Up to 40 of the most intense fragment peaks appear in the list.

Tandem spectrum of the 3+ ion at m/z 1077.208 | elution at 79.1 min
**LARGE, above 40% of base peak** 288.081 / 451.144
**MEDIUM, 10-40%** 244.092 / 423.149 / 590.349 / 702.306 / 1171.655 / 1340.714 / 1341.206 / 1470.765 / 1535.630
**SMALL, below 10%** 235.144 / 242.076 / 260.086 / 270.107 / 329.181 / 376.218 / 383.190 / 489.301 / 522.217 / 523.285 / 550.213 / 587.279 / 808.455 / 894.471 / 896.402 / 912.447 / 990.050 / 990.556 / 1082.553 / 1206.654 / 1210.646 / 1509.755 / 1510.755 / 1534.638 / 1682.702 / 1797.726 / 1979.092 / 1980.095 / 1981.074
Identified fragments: 260.09 [a2+] | 270.11 [int PGD] | 288.08 [b2+] | 376.22 [y3+] | 383.19 [int PGDL] | 423.15 [a3+] | 451.14 [b3+] | 489.30 [y4+] | 522.22 [a4+] | 550.21 [b4+] | 587.28 [int PGDLGF] | 590.35 [y5+] | 990.05 [y18++] | 990.56 [y18++ isotope] | 1171.66 [y10+] | 1340.71 [y25++] | 1341.21 [y25++ isotope] | 1470.77 [y13+] | 1979.09 [y18+] | 1980.10 [y18+ isotope]
Top candidate: [Carbamidomethyl]-DDYVPGDLGFDPLGLKPSDPEELITLQTK, 30%
Measured neutral mass: 3228.602 Da

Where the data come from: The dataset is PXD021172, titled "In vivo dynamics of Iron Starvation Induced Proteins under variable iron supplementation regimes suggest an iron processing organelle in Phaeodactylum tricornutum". Sample: Phaeodactylum tricornutum. Recorded for this sample: material: cells. enzyme=trypsin. Acquisition was done on Q Exactive Plus.